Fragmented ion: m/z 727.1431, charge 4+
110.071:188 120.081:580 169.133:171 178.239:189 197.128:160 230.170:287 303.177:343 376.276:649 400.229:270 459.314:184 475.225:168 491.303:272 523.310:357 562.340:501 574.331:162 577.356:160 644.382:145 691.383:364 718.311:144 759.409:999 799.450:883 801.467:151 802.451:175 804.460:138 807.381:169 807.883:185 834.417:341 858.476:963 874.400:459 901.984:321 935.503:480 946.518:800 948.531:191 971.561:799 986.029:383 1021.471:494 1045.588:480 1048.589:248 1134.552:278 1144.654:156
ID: (tmt)-VFTTQELVQAFTHAPAMLEADK(tmt) (strong, 90%)
Calculated monoisotopic mass: 2904.5461 Da
Error: -1.0 ppm
Explained intensity: 32%
Bond coverage: 10 of 21
Protein match: Activator of Hsp90 ATPase AHSA1-like N-terminal domain-containing protein (AHSA1, A0ABI7ZSU1)
Protein positions: 225-246
Species: Felis catus
Measured neutral mass: 2904.543 Da
Residues the ladder does not order: V1-T3, T4-E6, V8-A14, P15-A16
Identified fragments:
* 110.071 = imm. H
* 120.081 = imm. F
* 230.170 = whole tag
* 376.276 = y1
* 491.303 = y2
* 562.340 = y3
* 577.356 = b3
* 691.383 = y4
* 804.460 = y5
* 901.984 = b14^2
* 935.503 = b6
* 986.029 = b16^2
* 1048.589 = b7
Another precursor seems to contribute: (tmt)-NVDGIAFVIFGVQDGDQR (3+), giving y2 303.177, y4 475.225, y6 718.311, b6 799.450, y8 874.400, b7 946.518, y9 1021.471, b8 1045.588, y10 1134.552

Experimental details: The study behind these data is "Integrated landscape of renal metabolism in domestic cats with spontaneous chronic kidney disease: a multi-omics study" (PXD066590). The material is from Felis catus. Conditions of this sample: material: kidney medulla. Digestion protease: trypsin. The instrument in this experiment was Orbitrap Fusion Lumos.